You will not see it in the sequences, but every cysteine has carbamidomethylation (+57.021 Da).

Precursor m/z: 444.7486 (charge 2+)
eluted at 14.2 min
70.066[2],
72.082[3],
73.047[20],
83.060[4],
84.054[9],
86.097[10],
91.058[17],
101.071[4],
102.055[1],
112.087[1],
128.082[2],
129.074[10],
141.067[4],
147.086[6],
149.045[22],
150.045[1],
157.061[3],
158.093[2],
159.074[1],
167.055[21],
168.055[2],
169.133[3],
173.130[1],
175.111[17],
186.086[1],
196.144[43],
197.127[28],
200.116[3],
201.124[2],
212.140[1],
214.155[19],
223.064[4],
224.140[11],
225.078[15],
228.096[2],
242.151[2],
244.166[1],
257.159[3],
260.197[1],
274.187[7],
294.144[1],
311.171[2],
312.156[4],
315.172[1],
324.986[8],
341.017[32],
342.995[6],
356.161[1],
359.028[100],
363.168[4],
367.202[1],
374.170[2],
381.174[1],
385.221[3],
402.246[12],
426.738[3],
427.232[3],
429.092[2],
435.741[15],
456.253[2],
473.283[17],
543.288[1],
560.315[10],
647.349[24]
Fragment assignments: y2 = 274.187; y3 = 402.246; y4 = 473.283; y5 = 560.315; y6 = 647.349; b2 = 242.151; y1-NH3 = 158.093; y2-NH3 = 257.159; y3-NH3 = 385.221; y4-NH3 = 456.253; y5-NH3 = 543.288; y6-H2O 2+ = 315.172; b2-H2O = 224.140; b3-H2O = 311.171; b3-NH3 = 312.156; a1 = 101.071; a2 = 214.155; precursor-H2O 2+ = 435.741; int(SSAQ) = 374.170; immonium V = 72.082; immonium L/I = 86.097; immonium R-NH3 = 112.087
Peptide: QLSSAQVR [almost certain]
Molecular formula: C36H65N13O13 | Share of listed intensity explained: 27% | Cleavages seen: 5 of 7 | Taxon: Streptococcus pneumoniae | Stretches of unproven order: Q1-L2, V7-R8

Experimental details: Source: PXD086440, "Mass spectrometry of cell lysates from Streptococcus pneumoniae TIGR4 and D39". Species in the dataset: Streptococcus pneumoniae TIGR4 and Streptococcus pneumoniae D39. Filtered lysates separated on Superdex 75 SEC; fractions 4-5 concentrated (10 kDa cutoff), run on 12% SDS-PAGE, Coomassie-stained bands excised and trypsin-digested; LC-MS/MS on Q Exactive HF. Sample details: strain: TIGR4; genotype: wild type; material: cell lysate; extract: size-exclusion fractions 4-5, >10 kDa, SDS-PAGE band. The sample was digested using trypsin. Acquisition instrument: Q Exactive HF.